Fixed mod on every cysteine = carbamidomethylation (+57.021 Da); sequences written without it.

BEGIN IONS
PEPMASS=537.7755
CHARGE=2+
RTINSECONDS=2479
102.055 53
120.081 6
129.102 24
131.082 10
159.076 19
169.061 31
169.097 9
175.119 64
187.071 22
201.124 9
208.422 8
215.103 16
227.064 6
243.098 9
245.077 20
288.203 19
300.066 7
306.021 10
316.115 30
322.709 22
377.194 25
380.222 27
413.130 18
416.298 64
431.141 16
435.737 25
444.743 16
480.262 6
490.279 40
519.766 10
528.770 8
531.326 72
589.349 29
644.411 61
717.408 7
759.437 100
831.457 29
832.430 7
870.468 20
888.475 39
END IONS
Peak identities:
ion	m/z
y1 +R	175.119
y2 +L	288.203
y3 +K	416.298
y4 +D	531.326
y5 +L	644.411
y5++	322.709
y6 +D	759.437
y6++	380.222
y7 +E	888.475
y7++	444.743
y8++ +A	480.262
b2 +[Formyl]-SA	187.071
b3 +E	316.115
b4 +D	431.141
y7-H2O	870.468
y7-H2O++	435.737
b2-H2O	169.061
b4-H2O	413.130
a2	159.076
precursor-H2O++	528.770
int(ED-H2O)	227.064
int(ED)	245.077
immonium E	102.055
Hits:
1. [Formyl]-SAEDLDKLR 65%
2. S[Formyl]AEDLDKLR 25%

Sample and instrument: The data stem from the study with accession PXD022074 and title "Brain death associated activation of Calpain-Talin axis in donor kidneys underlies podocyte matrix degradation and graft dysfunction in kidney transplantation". The sample material stems from Homo sapiens. Recorded for this sample: run type: fraction series; material: kidney cortex biopsy, pooled; fraction: gel slice 19. The peptides come from proteins digested with trypsin. The instrument in this experiment was Q Exactive HF.